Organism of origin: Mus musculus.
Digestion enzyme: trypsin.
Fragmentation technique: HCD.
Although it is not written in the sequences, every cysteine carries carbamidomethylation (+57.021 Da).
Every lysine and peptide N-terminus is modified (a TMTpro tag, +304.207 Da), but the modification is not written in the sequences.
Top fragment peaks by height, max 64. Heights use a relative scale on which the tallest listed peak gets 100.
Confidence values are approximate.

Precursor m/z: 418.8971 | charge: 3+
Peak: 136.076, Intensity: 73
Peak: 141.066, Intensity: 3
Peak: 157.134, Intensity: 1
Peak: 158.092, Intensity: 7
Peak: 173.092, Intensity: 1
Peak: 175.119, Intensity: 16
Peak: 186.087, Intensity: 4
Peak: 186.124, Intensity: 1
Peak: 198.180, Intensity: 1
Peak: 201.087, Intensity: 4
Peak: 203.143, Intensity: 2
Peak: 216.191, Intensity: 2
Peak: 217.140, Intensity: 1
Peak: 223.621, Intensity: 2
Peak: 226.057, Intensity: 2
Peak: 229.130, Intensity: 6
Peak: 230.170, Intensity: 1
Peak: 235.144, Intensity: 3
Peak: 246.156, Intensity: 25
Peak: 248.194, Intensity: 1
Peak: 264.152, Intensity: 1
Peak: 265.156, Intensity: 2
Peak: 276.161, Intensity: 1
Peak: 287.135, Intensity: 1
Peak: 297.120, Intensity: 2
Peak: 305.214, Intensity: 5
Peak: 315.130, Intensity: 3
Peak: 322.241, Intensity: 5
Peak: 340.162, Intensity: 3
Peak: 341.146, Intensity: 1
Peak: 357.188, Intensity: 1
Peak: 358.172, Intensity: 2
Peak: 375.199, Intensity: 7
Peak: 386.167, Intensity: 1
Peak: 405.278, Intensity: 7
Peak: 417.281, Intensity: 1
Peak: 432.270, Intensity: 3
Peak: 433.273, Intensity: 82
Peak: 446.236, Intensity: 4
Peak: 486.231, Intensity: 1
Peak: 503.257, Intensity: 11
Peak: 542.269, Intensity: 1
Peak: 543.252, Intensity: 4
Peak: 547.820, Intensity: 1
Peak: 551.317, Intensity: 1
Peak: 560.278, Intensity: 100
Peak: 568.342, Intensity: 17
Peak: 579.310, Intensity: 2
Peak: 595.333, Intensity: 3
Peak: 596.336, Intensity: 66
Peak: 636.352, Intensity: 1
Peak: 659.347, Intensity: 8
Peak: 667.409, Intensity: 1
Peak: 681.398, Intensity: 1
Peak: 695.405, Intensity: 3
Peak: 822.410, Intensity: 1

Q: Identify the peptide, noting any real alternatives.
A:
1) QYVGGAEAR - 0.99

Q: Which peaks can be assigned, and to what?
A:
imm(Y): 136.076
y1-17: 158.092
AE-28 internal: 173.092
y1: 175.119
GGA internal: 186.087
AE internal: 201.087
y4^2: 223.621
y2-17: 229.130
y2: 246.156
cleaved tag: 305.214
GGAE internal: 315.130
y3-18: 357.188
y3-17: 358.172
y3: 375.199
a1: 405.278
b1: 433.273
y4: 446.236
y5-17: 486.231
y5: 503.257
y6-18: 542.269
y6-17: 543.252
y6: 560.278
a2: 568.342
b2-17: 579.310
b2: 596.336
y7: 659.347
a3: 667.409
b3: 695.405
y8: 822.410

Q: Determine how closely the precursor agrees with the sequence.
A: The calculated m/z comes out at 418.8969, for an error of +0.5 ppm.

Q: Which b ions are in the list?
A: b1, b2 and b3.

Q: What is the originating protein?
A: Streptavidin (P22629, Streptomyces avidinii), residues 119 to 127.